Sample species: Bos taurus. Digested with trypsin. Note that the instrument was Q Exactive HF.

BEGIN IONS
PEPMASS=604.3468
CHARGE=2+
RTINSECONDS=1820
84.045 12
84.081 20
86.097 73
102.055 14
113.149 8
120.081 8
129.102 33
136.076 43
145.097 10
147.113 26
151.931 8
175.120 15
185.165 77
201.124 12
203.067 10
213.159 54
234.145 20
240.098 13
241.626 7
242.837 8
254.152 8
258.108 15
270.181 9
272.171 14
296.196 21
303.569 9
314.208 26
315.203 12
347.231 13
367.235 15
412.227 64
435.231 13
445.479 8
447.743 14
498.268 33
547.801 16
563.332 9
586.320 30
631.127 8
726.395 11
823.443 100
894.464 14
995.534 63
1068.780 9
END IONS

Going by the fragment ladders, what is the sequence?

The precursor ion at m/z 604.3468 carries charge 2+, so its neutral mass is 1206.679 Da.

Reading from the C-terminal end, the y series starts at water plus a proton (19.018):
y1 175.120: +156.102 = R
y2 272.171: +97.051 = P
y3 435.231: +163.060 = Y
y4 563.332: +128.101 = K
y5 726.395: +163.063 = Y
y6 823.443: +97.048 = P
y8 995.534: +172.091 = tentatively A + T, order unknown
Last y ion to MH+: 212.15 = tentatively L/I + V, order unknown

b series, N-terminal residue first, counted from a proton (1.007):
b2 213.159: +212.152 = tentatively L/I + V, order unknown
b3 314.208: +101.049 = T

The complement of y 823.443 lies 71.04 from b 314.208: A

Result: {212.152}TAPYKYPR, incomplete where a mass is shown.

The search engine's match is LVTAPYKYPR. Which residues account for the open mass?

212.152 = LV (calculated 212.152)
The whole peptide comes to 1206.676 Da, against 1206.679 measured.

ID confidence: almost certain, 99%
Fragment matches:
mz,ion
823.443,y6
185.165,a2
86.097,Imm-L/I
412.227,y6²⁺
995.534,y8
213.159,b2
136.076,Imm-Y
498.268,y8²⁺
314.208,b3
296.196,b3-H2O
84.081,Imm-K-NH3
547.801,y9²⁺
367.235,b4-H2O
175.120,y1
272.171,y2
447.743,y7²⁺
435.231,y3
201.124,int. VT
726.395,y5
563.332,y4